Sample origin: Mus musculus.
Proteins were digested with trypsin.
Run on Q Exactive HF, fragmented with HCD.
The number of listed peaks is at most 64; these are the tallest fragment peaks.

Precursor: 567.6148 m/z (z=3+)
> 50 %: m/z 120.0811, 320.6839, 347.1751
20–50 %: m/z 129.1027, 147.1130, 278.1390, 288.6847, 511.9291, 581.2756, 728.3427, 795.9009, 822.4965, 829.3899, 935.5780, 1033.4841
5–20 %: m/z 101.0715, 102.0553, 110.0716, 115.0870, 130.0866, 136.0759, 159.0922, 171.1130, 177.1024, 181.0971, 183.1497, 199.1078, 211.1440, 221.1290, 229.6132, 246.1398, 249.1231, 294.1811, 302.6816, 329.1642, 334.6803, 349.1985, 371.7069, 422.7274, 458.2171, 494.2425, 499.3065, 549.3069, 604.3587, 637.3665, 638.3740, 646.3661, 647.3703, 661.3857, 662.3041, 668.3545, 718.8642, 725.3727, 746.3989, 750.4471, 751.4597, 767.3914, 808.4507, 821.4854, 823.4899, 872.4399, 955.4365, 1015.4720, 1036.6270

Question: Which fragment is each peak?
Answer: {"147.11": "y1 +K", "347.18": "y3 +PC", "494.24": "y4 +F", "581.28": "y5 +S", "728.34": "y6 +F", "829.39": "y7 +T", "1033.48": "y9 +GF", "458.22": "b4", "229.61": "b4^2", "278.14": "b5^2 +P", "668.35": "b6 +L", "334.68": "b6^2", "725.37": "b7 +G", "872.44": "b8 +F", "129.10": "y1-18", "130.09": "y1-17", "329.16": "y3-18", "1015.47": "y9-18", "604.36": "b6-64", "808.45": "b8-64", "171.11": "internal LG", "183.15": "internal PL-28", "211.14": "internal PL", "221.13": "internal FT-28", "249.12": "internal FT", "120.08": "imm F"}

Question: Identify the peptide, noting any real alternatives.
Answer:
1. GPRM[Oxidation]PLGFTFSFPCK: 0.99

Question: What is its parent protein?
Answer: Hexokinase-1 (Hk1, P17710), residues 649 to 663.

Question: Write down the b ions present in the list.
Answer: b4, b5, b6, b7 and b8.